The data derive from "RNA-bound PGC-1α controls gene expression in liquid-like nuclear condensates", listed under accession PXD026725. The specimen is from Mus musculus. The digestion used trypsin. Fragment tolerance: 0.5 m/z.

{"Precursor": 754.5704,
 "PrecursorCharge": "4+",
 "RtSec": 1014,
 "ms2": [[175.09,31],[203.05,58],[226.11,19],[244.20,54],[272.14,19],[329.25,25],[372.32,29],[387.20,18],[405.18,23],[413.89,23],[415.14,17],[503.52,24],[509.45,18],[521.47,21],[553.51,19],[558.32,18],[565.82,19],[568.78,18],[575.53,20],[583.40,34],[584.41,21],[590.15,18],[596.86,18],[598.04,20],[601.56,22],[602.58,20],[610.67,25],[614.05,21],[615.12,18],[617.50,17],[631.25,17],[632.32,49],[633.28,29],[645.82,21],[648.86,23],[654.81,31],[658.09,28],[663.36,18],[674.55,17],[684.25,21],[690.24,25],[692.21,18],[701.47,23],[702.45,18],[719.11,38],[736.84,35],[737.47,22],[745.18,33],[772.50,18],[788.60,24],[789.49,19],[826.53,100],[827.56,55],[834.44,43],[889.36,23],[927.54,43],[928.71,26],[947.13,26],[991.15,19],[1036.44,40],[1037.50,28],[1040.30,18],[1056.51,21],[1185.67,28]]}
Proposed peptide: KAESSESDSDSDSDSSSEEETPQTQKPK (prob. 99%)
Modified residues: none
Precursor error: -2.4 ppm
Matched intensity: 45%
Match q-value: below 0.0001
Taxon: Mus musculus
Residues whose order the peaks leave open: K1-E3, S4-E6, S7-D8, S9-D10, P22-Q25, P27-K28
Ions assigned:
244.20: y2+
329.25: b3+
372.32: y3+
413.89: y7++
583.40: y5-H2O+
632.32: b6+
658.09: y11++
663.36: b13++
701.47: y12++ or b7-H2O+
745.18: y13++
788.60: y14++
826.53: y7+
827.56: y7+ 13C
834.44: b8+
889.36: y16++
927.54: y8+
928.71: y8+ 13C
947.13: y17++
1036.44: b10+
1037.50: b10+ 13C
1056.51: y9+
1185.67: y10+